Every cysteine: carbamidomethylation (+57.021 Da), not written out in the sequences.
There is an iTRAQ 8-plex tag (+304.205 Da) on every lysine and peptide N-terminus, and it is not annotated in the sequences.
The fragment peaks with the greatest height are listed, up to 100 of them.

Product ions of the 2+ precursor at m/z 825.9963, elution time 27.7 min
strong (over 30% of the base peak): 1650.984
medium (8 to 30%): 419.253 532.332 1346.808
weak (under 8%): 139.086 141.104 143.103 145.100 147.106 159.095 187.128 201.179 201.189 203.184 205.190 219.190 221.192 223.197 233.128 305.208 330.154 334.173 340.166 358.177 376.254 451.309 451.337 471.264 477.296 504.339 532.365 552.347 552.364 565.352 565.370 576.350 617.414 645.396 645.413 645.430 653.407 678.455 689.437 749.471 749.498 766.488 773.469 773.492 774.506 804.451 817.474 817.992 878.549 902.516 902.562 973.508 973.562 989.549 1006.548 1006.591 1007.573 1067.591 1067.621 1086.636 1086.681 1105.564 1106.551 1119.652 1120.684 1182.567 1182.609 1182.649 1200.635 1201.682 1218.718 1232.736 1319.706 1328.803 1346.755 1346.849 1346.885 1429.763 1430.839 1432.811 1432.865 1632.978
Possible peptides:
1) NLIQEALNK, 99%
Molecular formula: C59[13C]14H127N19[15N]2O21
Share of listed intensity explained: 56%
Bonds covered: 8 of 8
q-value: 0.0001
Measured neutral mass: 1649.978 Da
Labelled peaks: 305.208: whole tag, 419.253: b1, 451.309: y1, 504.339: a2, 532.332: b2, 565.370: y2, 617.414: a3, 645.430: b3, 678.455: y3, 749.471: y4, 773.492: b4, 817.474: precursor-17^2, 902.516: b5, 973.562: b6, 989.549: y6-17, 1006.591: y6, 1086.636: b7, 1119.652: y7, 1182.649: b8-18, 1232.736: y8, 1650.984: precursor

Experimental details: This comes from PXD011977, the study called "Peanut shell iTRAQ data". Derived from Arachis hypogaea. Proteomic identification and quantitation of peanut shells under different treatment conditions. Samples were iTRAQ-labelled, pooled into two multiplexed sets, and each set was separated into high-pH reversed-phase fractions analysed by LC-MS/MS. Sample conditions: run type: fraction series; material: shell; extract: high-pH reversed-phase peptide fraction; itraq channels: mixed treatment conditions. Protein cleavage by trypsin. The spectra were recorded on TripleTOF 5600.